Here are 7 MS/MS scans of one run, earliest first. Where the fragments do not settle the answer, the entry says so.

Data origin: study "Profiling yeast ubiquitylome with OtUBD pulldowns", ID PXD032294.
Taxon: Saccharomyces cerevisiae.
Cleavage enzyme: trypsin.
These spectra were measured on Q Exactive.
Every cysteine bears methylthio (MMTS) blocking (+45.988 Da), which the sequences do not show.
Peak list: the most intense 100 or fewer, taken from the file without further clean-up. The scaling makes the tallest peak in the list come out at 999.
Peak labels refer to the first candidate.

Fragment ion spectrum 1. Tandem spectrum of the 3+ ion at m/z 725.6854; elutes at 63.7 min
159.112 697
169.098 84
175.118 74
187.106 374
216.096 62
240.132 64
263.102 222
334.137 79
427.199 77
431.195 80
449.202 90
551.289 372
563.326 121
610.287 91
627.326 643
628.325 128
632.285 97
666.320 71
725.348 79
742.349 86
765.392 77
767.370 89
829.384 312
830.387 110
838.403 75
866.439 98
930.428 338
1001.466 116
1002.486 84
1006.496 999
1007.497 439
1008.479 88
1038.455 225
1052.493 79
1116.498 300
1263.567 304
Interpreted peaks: 175.118 y1; 240.132 internal-PAA; 551.289 y5; 610.287 b6; 666.320 y6; 767.370 y7; 838.403 y8; 1006.496 y10; 1007.497 y10 M+1; 1038.455 b11-H2O
Match: SHANTVGSQSSIPAATN[Deamidated]GVGYR [fairly high, 90%]
Precursor mass error: -0.4 ppm
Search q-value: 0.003
From protein: Nitrogen permease regulator 3 (NPR3, P38742)
Species: Saccharomyces cerevisiae
Neutral mass: 2174.034 Da
Residues whose order the peaks leave open: S1-V6, G7-I12, P13-A14, G18-Y21

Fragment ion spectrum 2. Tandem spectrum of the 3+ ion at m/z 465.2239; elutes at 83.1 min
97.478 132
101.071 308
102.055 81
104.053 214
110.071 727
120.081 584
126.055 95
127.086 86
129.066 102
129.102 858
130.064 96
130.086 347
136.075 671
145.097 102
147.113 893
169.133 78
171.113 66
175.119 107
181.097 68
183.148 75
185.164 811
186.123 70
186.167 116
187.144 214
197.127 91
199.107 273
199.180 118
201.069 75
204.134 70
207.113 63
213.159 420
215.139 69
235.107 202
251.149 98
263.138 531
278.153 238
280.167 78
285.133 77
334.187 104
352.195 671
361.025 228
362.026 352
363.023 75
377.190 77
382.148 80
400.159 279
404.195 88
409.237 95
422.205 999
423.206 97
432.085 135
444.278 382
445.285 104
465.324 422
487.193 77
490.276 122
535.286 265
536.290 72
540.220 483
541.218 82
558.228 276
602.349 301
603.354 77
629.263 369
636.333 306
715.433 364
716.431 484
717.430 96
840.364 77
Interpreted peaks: 101.071 immonium Q; 104.053 immonium M; 110.071 immonium H; 120.081 immonium F; 129.102 y1-H2O; 130.086 y1-NH3; 147.113 y1; 171.113 internal-LG; 187.144 internal-TL-CO; 197.127 internal-TL-H2O; 215.139 internal-TL; 235.107 a2; 278.153 y2; 285.133 internal-FH; 382.148 b3-H2O; 400.159 b3; 404.195 y4-H2O; 422.205 y4; 423.206 y4 M+1; 487.193 b4; 535.286 y5; 536.290 y5 M+1; 540.220 b5-H2O; 558.228 b5; 629.263 b6; 636.333 y6; 840.364 b8-H2O
Match: DFHSAAQTLGSMK isolated at M+1 [high, 99%]
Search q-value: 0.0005
From protein: Vacuolar membrane protein PEP3 (PEP3, P27801)
Species: Saccharomyces cerevisiae
Neutral mass: 1392.650 Da (M+1 peak)
Residues whose order the peaks leave open: D1-H3, G10-S11

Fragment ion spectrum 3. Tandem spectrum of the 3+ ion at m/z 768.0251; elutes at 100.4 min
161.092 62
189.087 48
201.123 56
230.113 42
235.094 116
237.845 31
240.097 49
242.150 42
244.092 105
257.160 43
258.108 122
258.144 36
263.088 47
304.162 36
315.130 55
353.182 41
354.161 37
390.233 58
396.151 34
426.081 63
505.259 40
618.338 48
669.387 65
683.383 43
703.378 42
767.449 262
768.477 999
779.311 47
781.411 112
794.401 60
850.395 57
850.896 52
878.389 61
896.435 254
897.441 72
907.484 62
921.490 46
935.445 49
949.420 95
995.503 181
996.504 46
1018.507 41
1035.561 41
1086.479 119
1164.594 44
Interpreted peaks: 161.092 a2; 189.087 b2; 242.150 internal-AAV; 244.092 internal-N[Deamidated]GA; 258.144 internal-AVS; 315.130 internal-N[Deamidated]GAA; 779.311 y7; 850.395 y16 2+; 850.896 y16 2+ M+1; 878.389 y8; 935.445 y18 2+; 949.420 y9; 1086.479 y10
Match: TSN[Deamidated]GAAVVTDVAQHAVSDSDNNK isolated at M+1 [fairly high, 90%]
From protein: Probable palmitoyltransferase AKR2 (AKR2, Q12013)
Species: Saccharomyces cerevisiae
Neutral mass: 2301.053 Da (M+1 peak)
Residues whose order the peaks leave open: T1-S2, N3-A5, A6-V7, V8-Q13, S17-K23

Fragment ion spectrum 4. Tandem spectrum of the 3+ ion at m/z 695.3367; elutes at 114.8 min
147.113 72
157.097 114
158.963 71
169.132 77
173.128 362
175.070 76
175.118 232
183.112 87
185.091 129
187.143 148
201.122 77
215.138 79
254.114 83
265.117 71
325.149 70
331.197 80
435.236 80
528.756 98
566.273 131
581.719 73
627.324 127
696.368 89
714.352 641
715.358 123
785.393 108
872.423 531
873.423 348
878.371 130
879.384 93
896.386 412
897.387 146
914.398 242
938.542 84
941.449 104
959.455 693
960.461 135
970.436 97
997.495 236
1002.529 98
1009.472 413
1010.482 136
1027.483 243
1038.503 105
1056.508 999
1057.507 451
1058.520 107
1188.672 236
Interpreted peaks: 157.097 a2; 173.128 internal-SL-CO; 175.070 internal-SS; 175.118 y1; 183.112 internal-SL-H2O; 185.091 b2; 201.122 internal-SL; 435.236 b4; 528.756 y10 2+; 566.273 b5; 627.324 y5; 714.352 y6; 715.358 y6 M+1; 785.393 y7; 872.423 y8; 873.423 y8 M+1; 896.386 b9-H2O; 897.387 b9-H2O M+1; 914.398 b9; 941.449 y9-H2O; 959.455 y9; 960.461 y9 M+1; 1009.472 b10-H2O; 1010.482 b10-H2O M+1; 1027.483 b10; 1038.503 y10-H2O; 1056.508 y10; 1057.507 y10 M+1
Match: SPIHMSSSSLPSSASSAFFR isolated at M+1 [high, 99%]
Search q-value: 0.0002
From protein: Cell division control protein 25 (CDC25, P04821)
Species: Saccharomyces cerevisiae
Neutral mass: 2082.988 Da (M+1 peak)
Residues whose order the peaks leave open: S1-P2, I3-H4, S16-F19

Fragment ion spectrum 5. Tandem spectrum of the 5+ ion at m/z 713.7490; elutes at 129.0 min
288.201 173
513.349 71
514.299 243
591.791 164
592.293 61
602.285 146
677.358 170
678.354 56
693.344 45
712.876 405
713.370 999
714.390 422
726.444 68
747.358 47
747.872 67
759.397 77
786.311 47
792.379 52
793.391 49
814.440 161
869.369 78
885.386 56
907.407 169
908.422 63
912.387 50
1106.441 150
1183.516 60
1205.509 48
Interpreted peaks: 288.201 y2; 514.299 y4; 591.791 y9 2+; 592.293 y9 2+ M+1; 677.358 y5; 747.358 y12 2+; 792.379 y6; 869.369 b7; 907.407 y7
Match: KSDM[Oxidation]IDYLESHLNHLEKPVDFKDDYPELR isolated at M+2 [medium, 80%] / KSDM[Oxidation]IDYLESHLN[Deamidated]HLEKPVDFKDDYPELR isolated at M+1 [very low, 10%]
A deamidated peptide is hard to tell from a heavier isotope of the unmodified one.
From protein: Glutathione transferase 3 (GTT3, P39996)
Species: Saccharomyces cerevisiae
Neutral mass: 3563.709 Da (M+2 peak)

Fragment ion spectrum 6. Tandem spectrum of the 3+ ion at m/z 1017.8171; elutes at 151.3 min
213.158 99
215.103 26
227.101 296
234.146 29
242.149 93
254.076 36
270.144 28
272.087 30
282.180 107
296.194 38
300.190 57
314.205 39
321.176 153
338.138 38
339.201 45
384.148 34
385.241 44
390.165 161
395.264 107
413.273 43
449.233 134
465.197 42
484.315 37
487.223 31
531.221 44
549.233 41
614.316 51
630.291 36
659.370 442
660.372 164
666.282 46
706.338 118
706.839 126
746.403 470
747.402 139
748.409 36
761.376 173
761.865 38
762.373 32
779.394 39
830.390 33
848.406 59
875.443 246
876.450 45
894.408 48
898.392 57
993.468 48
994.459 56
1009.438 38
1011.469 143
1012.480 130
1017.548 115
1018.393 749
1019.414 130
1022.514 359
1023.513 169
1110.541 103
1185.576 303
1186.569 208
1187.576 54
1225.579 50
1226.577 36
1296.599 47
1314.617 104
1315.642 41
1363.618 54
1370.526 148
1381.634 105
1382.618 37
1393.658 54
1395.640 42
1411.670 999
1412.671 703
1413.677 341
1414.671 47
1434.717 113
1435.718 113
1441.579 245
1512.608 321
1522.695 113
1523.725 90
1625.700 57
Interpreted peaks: 213.158 b2; 215.103 internal-VN[Deamidated]; 227.101 internal-PE; 234.146 y2; 242.149 internal-LQ; 300.190 a3; 321.176 y3; 339.201 internal-LQP; 390.165 internal-PEY; 449.233 y4; 465.197 internal-SYVD; 614.316 b6; 659.370 y6; 660.372 y6 M+1; 706.338 y12 2+; 706.839 y12 2+ M+1; 746.403 y7; 747.402 y7 M+1; 748.409 y7 M+2; 761.376 b7; 762.373 b7 M+1; 848.406 b8; 875.443 y8; 876.450 y8 M+1; 993.468 b9-H2O; 994.459 b9-NH3; 1011.469 b9; 1012.480 b9 M+1; 1022.514 y9; 1023.513 y9 M+1; 1110.541 b10; 1185.576 y10; 1186.569 y10 M+1; 1187.576 y10 M+2; 1225.579 b11; 1226.577 b11 M+1; 1296.599 y11-H2O; 1314.617 y11; 1381.634 b13-H2O; 1382.618 b13-NH3; 1393.658 y12-H2O; 1411.670 y12; 1412.671 y12 M+1; 1413.677 y12 M+2; 1414.671 y12 M+3; 1522.695 y13-NH3
Match: IVN[Deamidated]GQTFSYVDSSLQPEYFESPLQSSK [fairly high, 90%]
Precursor mass error: -3.3 ppm
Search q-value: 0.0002
From protein: Nucleoporin POM152 (POM152, P39685)
Species: Saccharomyces cerevisiae
Neutral mass: 3050.429 Da
Residues whose order the peaks leave open: I1-V2, N3-T6, S12-Q15, P22-L23, S26-K27

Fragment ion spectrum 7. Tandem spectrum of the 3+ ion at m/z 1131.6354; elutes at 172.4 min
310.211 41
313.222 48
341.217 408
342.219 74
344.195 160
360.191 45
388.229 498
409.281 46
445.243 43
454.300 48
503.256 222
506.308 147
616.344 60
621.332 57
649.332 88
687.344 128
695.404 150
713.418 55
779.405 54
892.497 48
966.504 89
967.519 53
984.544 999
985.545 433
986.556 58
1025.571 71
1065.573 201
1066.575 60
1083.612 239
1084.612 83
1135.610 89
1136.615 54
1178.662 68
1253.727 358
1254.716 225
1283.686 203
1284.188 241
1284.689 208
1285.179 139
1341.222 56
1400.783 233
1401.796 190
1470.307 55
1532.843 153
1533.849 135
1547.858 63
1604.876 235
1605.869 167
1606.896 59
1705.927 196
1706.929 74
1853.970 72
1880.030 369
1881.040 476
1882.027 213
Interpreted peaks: 313.222 a3; 341.217 b3; 342.219 b3 M+1; 360.191 internal-PYV; 445.243 internal-ALPY; 454.300 b4; 506.308 y4; 616.344 y12-NH3 2+; 621.332 y5; 687.344 internal-PYVNNV; 695.404 b7-H2O; 713.418 b7; 779.405 y7; 892.497 y8; 1135.610 y11; 1136.615 y11 M+1; 1283.686 y24 2+; 1284.188 y24 2+ M+1; 1284.689 y24 2+ M+2; 1532.843 y15; 1533.849 y15 M+1; 1880.030 y18; 1881.040 y18 M+1; 1882.027 y18 M+2
Match: NILITSALPYVNNVPHLGNIIGSVLSADIFAR isolated at M+1 [fairly high, 90%]
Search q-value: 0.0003
From protein: Methionine--tRNA ligase, cytoplasmic (MES1, P00958)
Species: Saccharomyces cerevisiae
Neutral mass: 3391.884 Da (M+1 peak)
Residues whose order the peaks leave open: N1-L3, T5-A7, P9-V14, P15-L17, G18-I21, G22-V24, S26-A27, I29-R32